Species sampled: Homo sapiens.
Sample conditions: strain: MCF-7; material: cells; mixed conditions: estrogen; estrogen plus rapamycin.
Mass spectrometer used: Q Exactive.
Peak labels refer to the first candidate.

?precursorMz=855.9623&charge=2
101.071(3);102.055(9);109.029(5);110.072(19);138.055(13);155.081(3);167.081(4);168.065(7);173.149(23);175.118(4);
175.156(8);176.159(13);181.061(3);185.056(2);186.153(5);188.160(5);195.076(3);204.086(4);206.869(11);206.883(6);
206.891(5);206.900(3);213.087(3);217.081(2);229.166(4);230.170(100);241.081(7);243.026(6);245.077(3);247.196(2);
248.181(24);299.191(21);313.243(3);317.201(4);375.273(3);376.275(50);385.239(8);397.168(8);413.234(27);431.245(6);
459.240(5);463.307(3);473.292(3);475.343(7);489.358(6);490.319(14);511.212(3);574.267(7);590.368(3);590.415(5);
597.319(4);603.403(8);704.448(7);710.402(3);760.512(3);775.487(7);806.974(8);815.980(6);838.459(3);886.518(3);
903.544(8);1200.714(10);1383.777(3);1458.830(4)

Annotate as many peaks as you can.
| m/z | ion |
|---|---|
| 376.275 | y1 |
| 490.319 | y2 |
| 603.403 | y3 |
| 704.448 | y4 |
| 775.487 | y5 |
| 903.544 | y6 |
| 1200.714 | y9 |
| 397.168 | b1 |
| 511.212 | b2 |
| 473.292 | y2-NH3 |
| 886.518 | y6-NH3 |
| 413.234 | b2-H3PO4 |
| 597.319 | b4-H3PO4 |
| 710.402 | b5-H3PO4 |
| 838.459 | b6-H3PO4 |
| 806.974 | prec-H3PO4(2+) |
| 101.071 | immonium Q |
| 230.170 | tag ion |

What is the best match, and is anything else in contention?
{"(+229.16)-S(+79.97)NPSIQATLNK(+229.16)": "very high, 98%"}